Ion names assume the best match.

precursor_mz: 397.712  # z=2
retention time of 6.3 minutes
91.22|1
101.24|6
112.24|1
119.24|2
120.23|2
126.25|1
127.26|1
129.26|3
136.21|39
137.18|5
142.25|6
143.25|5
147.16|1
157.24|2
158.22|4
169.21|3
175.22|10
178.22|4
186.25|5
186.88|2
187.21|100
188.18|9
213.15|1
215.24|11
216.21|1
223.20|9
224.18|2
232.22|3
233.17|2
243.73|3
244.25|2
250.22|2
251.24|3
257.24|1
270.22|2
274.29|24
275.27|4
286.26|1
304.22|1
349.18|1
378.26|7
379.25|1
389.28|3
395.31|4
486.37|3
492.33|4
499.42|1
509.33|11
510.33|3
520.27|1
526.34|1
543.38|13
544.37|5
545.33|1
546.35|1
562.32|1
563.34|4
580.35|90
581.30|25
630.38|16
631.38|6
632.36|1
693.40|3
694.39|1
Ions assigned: 175.22 y1 +R, 232.22 y2 +G, 395.31 y3 +Y, 509.33 y4 +N, 580.35 y5 +A, 693.40 y6 +I, 215.24 b2 +TI, 158.22 y1-NH3, 378.26 y3-NH3, 492.33 y4-NH3, 187.21 a2, 136.21 Imm-Y, 379.25 y3-NH3 13C, 510.33 y4 13C, 581.30 y5 13C, 694.39 y6 13C
Assignment: TIANYGR [0.99]
Elemental formula: C34H55N11O11 | Theoretical neutral mass: 793.4083 Da | Cleavages seen: 6 of 6 | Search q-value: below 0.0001 | Measured neutral mass: 793.409 Da

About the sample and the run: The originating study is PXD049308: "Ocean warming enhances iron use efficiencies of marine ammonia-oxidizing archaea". Taxon: Nitrosopumilus maritimus SCM1. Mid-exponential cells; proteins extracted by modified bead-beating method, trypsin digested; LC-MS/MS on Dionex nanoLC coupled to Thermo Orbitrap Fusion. Experimental condition: strain: SCM1; material: whole cells; medium: trace metal clean medium with 1 mM ammonia. The protease here was trypsin. The instrument in this experiment was Orbitrap Fusion. MS2 resolution: low (0.5 m/z tolerance).